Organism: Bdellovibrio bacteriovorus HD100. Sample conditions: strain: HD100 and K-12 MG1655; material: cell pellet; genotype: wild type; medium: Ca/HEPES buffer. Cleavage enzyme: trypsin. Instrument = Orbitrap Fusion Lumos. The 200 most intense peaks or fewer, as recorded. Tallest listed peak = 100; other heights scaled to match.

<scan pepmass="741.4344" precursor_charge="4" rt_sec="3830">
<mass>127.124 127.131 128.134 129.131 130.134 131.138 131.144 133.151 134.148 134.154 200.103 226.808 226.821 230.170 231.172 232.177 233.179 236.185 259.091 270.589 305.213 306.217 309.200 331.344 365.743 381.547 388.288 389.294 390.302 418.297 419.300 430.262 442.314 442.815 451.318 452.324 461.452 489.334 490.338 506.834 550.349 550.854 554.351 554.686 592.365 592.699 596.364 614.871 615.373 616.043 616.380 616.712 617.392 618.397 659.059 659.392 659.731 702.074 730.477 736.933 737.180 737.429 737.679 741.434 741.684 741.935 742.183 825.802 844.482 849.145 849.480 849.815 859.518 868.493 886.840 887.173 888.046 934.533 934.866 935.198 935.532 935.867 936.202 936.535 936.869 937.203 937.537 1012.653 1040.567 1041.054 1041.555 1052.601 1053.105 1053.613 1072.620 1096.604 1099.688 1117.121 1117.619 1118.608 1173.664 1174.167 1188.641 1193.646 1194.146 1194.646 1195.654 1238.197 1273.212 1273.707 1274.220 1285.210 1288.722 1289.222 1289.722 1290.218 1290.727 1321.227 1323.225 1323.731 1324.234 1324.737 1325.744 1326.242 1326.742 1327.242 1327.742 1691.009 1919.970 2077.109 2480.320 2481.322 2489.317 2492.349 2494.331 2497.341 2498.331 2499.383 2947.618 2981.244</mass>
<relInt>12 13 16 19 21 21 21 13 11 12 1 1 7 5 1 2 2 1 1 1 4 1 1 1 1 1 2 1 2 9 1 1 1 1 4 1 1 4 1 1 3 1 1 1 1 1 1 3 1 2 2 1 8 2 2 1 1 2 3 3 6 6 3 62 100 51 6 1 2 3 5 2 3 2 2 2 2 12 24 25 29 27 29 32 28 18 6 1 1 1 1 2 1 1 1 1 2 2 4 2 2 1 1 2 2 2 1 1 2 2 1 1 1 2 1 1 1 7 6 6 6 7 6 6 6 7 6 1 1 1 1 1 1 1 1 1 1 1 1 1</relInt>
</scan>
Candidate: (tmtpro)-IAQIEEEANK(tmtpro)ESEK(tmtpro)K(tmtpro) - 0.99
Modifications: a TMTpro tag on the N-terminus, a TMTpro tag on K10, a TMTpro tag on K14 and a TMTpro tag on K15 | Error: -1.5 ppm | Protein match: Ribonuclease Y 1 (rny1, Q6MNQ3) | Residues: 176-190 | Stretches of unproven order: none
Identified fragments: y1 (451.318), y2 2+ (442.314), y3 (1012.653), y3 2+ (506.834), y4 (1099.688), y4 2+ (550.349), y5 2+ (614.871), y6 3+ (554.351), y7 2+ (888.046), y7 3+ (592.365), y8 3+ (616.043), y9 3+ (659.059), y10 2+ (1052.601), y10 3+ (702.074), y11 2+ (1117.121), y12 2+ (1173.664), y14 2+ (1273.212), y14 3+ (849.145), b1 (418.297), b2 (489.334), b3 (617.392), b4 (730.477), b5 (859.518), b8 (1188.641), a1 (390.302), parent-H2O 4+ (736.933), parent-NH3 4+ (737.180), parent 4+ (741.434), int. AQ (200.103), int. EE (259.091), intact tag (305.213), reporter ion (127.124), reporter ion (127.131), reporter ion (128.134), reporter ion (129.131), reporter ion (130.134), reporter ion (131.138), reporter ion (131.144), reporter ion (133.151), reporter ion (134.148), reporter ion (134.154), intact tag M+1 (306.217), b1 M+1 (419.300), y2 2+ M+1 (442.815), y1 M+1 (452.324), b2 M+1 (490.338), y4 2+ M+1 (550.854), y6 3+ M+1 (554.686), y7 3+ M+1 (592.699), y5 2+ M+1 (615.373), y8 3+ M+1 (616.380), y8 3+ M+2 (616.712), b3 M+1 (618.397), y9 3+ M+1 (659.392), y9 3+ M+2 (659.731), parent-NH3 4+ M+1 (737.429), parent-NH3 4+ M+2 (737.679), parent 4+ M+1 (741.684), parent 4+ M+2 (741.935), parent 4+ M+3 (742.183), y14 3+ M+1 (849.480), y14 3+ M+2 (849.815), y10 2+ M+1 (1053.105), y10 2+ M+2 (1053.613), y11 2+ M+1 (1117.619), y12 2+ M+1 (1174.167), y14 2+ M+1 (1273.707)